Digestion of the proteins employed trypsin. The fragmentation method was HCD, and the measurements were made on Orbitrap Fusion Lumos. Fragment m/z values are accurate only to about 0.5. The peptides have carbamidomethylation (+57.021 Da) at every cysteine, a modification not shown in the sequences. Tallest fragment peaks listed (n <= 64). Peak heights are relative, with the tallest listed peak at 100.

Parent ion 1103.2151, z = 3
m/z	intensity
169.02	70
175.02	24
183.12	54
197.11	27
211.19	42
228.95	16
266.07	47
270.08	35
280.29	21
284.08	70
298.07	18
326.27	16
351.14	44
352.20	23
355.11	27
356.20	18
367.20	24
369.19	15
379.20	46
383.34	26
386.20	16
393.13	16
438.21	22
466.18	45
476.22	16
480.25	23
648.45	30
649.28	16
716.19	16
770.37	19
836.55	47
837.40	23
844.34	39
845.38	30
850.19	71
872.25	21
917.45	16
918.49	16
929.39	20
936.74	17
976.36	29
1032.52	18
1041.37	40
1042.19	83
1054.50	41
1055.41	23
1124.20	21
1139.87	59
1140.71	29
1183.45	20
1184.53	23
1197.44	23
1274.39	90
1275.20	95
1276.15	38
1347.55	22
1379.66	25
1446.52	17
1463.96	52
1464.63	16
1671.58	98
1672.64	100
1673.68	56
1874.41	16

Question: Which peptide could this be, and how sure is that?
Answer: ADPVPAPIPGDPVPISIPEVYEHFFFGEDR, probability 0.99

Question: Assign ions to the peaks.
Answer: 169.02 = b2-18 | 175.02 = y1 | 266.07 = b3-18 | 284.08 = b3 | 355.11 = a4 | 383.34 = b4 | 476.22 = y4 | 480.25 = b5 | 648.45 = b7 | 649.28 = b7 M+1 | 770.37 = y6 | 836.55 = y13^2 | 850.19 = y22^3 | 917.45 = y7 | 936.74 = y15^2 | 1032.52 = y17-18^2 | 1041.37 = y17^2 or y28^3 | 1054.50 = y8 | 1055.41 = y8 M+1 | 1139.87 = y19^2 | 1183.45 = y9 | 1197.44 = y20^2 | 1274.39 = y22^2 | 1379.66 = y24^2 | 1671.58 = y13 | 1672.64 = y13 M+1